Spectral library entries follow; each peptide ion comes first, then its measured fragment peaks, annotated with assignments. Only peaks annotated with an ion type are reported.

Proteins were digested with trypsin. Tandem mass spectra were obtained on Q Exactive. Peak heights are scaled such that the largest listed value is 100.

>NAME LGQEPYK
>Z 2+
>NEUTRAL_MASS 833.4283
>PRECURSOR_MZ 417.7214
mass/charge int assignment
721.353 100.0 y6+
704.326 8.9 y6-NH3+
664.329 9.6 y5+
647.307 16.8 y5-NH3+
536.271 7.8 y4+
518.260 17.5 y4-H2O+
407.231 79.4 y3+
310.176 8.3 y2+
299.174 7.2 b3+
261.124 7.8 int. PY
233.129 19.2 int. PY-CO
186.088 4.3 int. GQ
171.113 19.4 b2+
Est. probability: 99%